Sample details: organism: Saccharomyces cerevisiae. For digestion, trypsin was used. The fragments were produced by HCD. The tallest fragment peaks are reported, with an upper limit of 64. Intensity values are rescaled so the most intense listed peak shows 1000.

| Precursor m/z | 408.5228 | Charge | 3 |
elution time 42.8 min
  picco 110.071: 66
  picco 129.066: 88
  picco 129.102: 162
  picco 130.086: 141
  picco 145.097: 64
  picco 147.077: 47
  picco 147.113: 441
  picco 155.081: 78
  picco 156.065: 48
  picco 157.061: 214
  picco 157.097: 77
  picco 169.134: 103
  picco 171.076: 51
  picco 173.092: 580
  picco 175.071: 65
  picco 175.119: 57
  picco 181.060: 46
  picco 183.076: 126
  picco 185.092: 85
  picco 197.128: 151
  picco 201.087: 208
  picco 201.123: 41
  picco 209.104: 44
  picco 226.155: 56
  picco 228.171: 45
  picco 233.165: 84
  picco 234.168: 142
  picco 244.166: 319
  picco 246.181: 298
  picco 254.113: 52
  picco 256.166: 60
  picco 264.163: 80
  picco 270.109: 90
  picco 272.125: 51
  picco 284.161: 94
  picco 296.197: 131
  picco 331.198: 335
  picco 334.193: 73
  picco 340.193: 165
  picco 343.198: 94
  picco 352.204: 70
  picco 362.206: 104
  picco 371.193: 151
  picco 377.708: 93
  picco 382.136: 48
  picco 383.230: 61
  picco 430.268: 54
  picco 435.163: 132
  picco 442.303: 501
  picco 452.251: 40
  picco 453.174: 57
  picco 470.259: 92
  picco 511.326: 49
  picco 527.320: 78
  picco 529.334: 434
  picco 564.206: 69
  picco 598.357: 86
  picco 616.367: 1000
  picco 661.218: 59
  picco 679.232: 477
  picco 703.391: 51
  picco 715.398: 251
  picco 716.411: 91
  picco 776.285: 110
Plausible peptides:
  EDAHEDPVSPK: 98%
Mods: none | Molecular formula: C51H78N14O21 | Theoretical neutral mass: 1222.5466 Da | Measured neutral mass: 1222.547 Da
What each peak is: imm H 110.071, y1-H2O 129.102, y1-NH3 130.086, y1 147.113, y3-H2O++ 157.097, y2-H2O 226.155, y2 244.166, y5++ 264.163, int. PVS 284.161, y3 331.198, int. HED 382.136, y4 430.268, b4-H2O 435.163, b4 453.174, y5 527.320, b5-H2O 564.206, b6-H2O 679.232, b7-H2O 776.285